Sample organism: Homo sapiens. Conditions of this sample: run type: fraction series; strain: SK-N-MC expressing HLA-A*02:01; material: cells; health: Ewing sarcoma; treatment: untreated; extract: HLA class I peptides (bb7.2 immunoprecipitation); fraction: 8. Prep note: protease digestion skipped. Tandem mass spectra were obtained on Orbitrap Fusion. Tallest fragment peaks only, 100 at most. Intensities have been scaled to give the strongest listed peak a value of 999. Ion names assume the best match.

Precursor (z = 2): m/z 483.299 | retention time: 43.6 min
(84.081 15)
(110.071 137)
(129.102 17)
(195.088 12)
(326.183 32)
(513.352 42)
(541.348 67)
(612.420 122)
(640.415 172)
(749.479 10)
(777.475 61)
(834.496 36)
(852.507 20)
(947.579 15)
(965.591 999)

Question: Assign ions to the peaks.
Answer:
- y3+, 326.183
- b5+, 541.348
- b6+, 640.415
- b7+, 777.475
- b8+, 834.496
- a5+, 513.352
- a6+, 612.420
- a7+, 749.479
- p+, 965.591
- H immonium, 110.071

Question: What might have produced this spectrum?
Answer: RVLTAVHGI - 0.99

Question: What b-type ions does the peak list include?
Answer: b5, b6, b7 and b8.

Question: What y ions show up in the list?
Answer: y3.

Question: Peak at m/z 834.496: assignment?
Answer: m/z: 834.496 | Ion: b8+ | Description: the first 8 residues (RVLTAVHG), charge 1+

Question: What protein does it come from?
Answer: Mediator of RNA polymerase II transcription subunit 6 (MED6, O75586), residues 118 to 126.